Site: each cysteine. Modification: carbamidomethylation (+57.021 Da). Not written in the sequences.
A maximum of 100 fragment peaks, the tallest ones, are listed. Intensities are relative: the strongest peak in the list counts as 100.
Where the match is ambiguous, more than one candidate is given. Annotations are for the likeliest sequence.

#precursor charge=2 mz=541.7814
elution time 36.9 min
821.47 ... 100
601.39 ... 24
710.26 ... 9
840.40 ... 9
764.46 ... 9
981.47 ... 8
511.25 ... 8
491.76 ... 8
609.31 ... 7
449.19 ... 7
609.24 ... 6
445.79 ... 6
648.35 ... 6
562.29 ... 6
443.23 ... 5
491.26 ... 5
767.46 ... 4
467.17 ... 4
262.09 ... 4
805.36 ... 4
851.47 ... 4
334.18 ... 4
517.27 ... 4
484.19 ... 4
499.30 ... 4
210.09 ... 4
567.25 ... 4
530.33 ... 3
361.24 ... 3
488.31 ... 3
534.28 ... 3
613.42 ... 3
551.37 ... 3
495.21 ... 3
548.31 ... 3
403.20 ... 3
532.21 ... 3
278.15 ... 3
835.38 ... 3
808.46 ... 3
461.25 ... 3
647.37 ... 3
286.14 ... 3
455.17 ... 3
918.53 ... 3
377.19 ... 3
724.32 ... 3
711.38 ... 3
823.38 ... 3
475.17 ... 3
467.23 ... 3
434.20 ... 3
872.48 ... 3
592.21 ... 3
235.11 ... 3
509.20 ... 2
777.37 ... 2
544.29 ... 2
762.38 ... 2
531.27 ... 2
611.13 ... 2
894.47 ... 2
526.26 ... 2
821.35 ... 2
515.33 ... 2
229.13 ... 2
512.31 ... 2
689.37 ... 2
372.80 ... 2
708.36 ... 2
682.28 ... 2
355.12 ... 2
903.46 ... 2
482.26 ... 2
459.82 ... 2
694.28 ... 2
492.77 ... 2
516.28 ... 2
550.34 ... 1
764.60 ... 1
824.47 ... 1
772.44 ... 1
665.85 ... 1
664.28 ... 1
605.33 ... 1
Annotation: b2 262.09, int(GYI) 334.18, y8-H2O++ 482.26, y4 488.31, y8++ 491.26, y5 601.39, y6 764.46, b7-H2O 805.36, y7 821.47
Sequences that fit: {"TCGYIDILK": "99%"}
Modified residues: only the fixed ones
Theoretical neutral mass: 1081.5478 Da
Error: +0.4 ppm
Bond coverage: 5 of 8
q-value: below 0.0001
Species: Flavobacterium johnsoniae
Order taken from the database: D6-K9

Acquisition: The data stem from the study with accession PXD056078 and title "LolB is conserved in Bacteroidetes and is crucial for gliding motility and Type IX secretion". The origin of the sample is Flavobacterium johnsoniae. The proteins underwent trypsin digestion. Spectra from timsTOF Pro.